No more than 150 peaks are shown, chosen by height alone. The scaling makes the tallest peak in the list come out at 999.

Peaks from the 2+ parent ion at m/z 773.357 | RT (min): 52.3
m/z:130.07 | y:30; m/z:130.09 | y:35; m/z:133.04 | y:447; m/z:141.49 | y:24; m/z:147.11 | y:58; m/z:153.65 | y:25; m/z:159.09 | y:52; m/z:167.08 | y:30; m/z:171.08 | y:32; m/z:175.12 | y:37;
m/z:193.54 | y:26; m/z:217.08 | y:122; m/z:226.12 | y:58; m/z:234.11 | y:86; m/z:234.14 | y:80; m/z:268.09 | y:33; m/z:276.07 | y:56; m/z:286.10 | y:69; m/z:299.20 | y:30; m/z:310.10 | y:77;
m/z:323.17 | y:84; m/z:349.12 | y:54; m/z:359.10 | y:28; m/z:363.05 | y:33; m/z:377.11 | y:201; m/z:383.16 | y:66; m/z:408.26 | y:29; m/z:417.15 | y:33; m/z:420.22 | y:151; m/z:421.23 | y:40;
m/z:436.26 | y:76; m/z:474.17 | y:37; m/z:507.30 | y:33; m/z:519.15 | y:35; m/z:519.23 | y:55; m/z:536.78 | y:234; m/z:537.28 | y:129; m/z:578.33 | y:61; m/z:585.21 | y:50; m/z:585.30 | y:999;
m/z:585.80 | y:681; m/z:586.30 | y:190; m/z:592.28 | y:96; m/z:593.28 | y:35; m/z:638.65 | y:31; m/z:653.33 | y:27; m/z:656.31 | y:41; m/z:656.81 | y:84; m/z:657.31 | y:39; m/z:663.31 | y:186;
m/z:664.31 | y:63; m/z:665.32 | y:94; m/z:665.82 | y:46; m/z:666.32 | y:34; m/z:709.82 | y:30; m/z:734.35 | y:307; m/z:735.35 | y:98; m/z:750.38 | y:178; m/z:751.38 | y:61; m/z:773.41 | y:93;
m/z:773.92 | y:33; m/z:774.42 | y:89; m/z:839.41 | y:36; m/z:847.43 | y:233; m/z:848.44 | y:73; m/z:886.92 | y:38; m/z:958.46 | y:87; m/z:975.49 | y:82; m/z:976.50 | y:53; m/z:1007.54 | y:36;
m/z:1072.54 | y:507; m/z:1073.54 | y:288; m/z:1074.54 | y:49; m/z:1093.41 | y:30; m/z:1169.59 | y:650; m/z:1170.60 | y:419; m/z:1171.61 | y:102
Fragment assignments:
585.30 → y11++
585.80 → y11++ 13C
1169.59 → y11
1072.54 → y10
133.04 → Imm-C(cam)
1170.60 → y11 13C
734.35 → y7
1073.54 → y10 13C
536.78 → y10++
847.43 → y8
377.11 → b3
586.30 → y11++ 13C2
663.31 → y6
420.22 → y3
537.28 → y10++ 13C
217.08 → b2
1171.61 → y11 13C2
735.35 → y7 13C
592.28 → y5
665.32 → y12++
958.46 → y9-NH3
656.81 → y12-NH3++
323.17 → int PPQ
975.49 → y9
234.14 → y2
436.26 → int PPQL
848.44 → y8 13C
664.31 → y6 13C
578.33 → int PPQLAA
226.12 → int PQ
147.11 → y1
276.07 → int DC[Carbamidomethyl]
349.12 → a3
976.50 → y9 13C
159.09 → Imm-W
665.82 → y12++ 13C
656.31 → y12-H2O++
421.23 → y3 13C
657.31 → y12-NH3++ 13C
474.17 → b4
593.28 → y5 13C
130.09 → y1-NH3
666.32 → y12++ 13C2
507.30 → int PPQLA
359.10 → b3-H2O
Sequences that fit:
- TDC[Carbamidomethyl]PPQLAAGDWSK - 99%
Formula: C66H100N18O23S
Monoisotopic mass: 1544.6929 Da
Cleavages seen: 11 of 13
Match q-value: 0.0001
Precursor neutral mass: 1544.699 Da
Order taken from the database: T1-D2, G10-D11

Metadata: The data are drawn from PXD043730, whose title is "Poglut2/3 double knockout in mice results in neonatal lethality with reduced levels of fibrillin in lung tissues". This one is from Mus musculus. The sample was digested using trypsin. Tandem mass spectra were obtained on Q Exactive by means of HCD fragmentation.